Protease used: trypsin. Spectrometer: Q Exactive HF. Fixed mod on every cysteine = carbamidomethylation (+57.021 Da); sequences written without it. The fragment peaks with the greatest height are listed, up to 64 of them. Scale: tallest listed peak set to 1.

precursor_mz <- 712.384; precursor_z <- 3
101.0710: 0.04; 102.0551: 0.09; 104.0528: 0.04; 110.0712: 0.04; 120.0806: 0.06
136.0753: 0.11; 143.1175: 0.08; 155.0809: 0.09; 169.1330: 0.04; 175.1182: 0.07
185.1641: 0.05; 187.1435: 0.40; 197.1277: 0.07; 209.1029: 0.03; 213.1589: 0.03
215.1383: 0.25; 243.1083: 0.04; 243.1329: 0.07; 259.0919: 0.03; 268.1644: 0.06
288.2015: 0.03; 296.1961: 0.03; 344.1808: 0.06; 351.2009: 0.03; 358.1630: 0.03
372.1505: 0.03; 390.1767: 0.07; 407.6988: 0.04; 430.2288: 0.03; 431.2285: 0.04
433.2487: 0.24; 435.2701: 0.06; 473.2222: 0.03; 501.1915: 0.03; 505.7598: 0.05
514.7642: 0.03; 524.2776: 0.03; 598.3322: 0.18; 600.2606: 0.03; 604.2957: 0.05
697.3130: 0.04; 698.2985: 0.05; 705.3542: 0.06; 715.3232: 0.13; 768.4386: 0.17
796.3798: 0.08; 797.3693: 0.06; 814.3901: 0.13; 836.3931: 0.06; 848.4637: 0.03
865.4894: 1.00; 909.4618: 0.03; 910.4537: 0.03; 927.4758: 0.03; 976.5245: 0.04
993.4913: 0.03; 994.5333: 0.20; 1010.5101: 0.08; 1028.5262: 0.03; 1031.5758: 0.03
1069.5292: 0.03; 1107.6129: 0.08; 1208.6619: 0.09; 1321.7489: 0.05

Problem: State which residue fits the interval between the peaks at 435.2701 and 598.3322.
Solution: Spacing 163.0621 -> tyrosine (Y), residue mass 163.0633.

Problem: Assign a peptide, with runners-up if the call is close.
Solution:
#1 TLEENQVLTIEPGIYFIR (very strong)

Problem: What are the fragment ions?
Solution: 101.0710 = imm. Q, 102.0551 = imm. E, 120.0806 = imm. F, 136.0753 = imm. Y, 155.0809 = int(PG), 175.1182 = y(1), 185.1641 = int(VL-CO), 187.1435 = a(2), 197.1277 = b(2)-H2O, 213.1589 = int(VL), 215.1383 = b(2), 243.1083 = int(NQ), 243.1329 = int(LE), 259.0919 = int(EE), 268.1644 = int(PGI), 288.2015 = y(2), 344.1808 = b(3), 372.1505 = int(ENQ), 431.2285 = int(PGIY), 433.2487 = y(7)++, 435.2701 = y(3), 473.2222 = b(4), 501.1915 = int(EENQ), 598.3322 = y(4), 697.3130 = b(6)-H2O, 698.2985 = b(6)-NH3, 715.3232 = b(6), 768.4386 = y(6), 796.3798 = b(7)-H2O, 797.3693 = b(7)-NH3, 814.3901 = b(7), 848.4637 = y(7)-NH3, 865.4894 = y(7), 909.4618 = b(8)-H2O, 910.4537 = b(8)-NH3, 927.4758 = b(8), 976.5245 = y(8)-H2O, 994.5333 = y(8), 1010.5101 = b(9)-H2O, 1028.5262 = b(9), 1107.6129 = y(9), 1208.6619 = y(10), 1321.7489 = y(11)

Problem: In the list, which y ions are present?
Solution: y1, y2, y3, y4, y6, y7, y8, y9, y10 and y11.

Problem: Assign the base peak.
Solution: m/z 865.4894 represents y(7), namely the last 7 residues (PGIYFIR), charge 1+.